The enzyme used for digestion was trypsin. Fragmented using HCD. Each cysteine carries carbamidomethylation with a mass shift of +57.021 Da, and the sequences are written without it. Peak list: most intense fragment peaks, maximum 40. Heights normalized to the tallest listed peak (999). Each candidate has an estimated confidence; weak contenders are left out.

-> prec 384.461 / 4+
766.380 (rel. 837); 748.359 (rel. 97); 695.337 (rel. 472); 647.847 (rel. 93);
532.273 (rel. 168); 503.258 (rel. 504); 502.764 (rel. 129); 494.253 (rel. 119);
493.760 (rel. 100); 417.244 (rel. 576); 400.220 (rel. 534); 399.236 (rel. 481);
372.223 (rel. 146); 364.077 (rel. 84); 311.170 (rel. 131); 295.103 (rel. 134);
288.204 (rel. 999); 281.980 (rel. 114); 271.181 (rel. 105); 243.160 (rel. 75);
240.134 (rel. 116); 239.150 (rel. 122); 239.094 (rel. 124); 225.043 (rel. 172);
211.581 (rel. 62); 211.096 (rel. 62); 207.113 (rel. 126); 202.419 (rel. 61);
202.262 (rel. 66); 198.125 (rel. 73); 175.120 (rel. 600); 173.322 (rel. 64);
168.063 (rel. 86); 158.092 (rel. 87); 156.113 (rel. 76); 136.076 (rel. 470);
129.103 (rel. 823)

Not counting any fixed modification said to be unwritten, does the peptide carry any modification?
Nope.

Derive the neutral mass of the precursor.
The neutral mass is 1533.815 Da, from (m/z − 1.00728) × 4.

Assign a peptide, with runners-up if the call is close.
- KVDGIQKAYDELR (99%)

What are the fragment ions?
| m/z | ion |
|---|---|
| 175.120 | y1+ +R |
| 288.204 | y2+ +L |
| 417.244 | y3+ +E |
| 532.273 | y4+ +D |
| 695.337 | y5+ +Y |
| 766.380 | y6+ +A |
| 400.220 | b4+ |
| 158.092 | y1-NH3+ |
| 399.236 | y3-H2O+ |
| 748.359 | y6-H2O+ |
| 502.764 | y8-H2O++ |
| 503.258 | y8-NH3++ |
| 372.223 | a4+ |
| 136.076 | Imm-Y |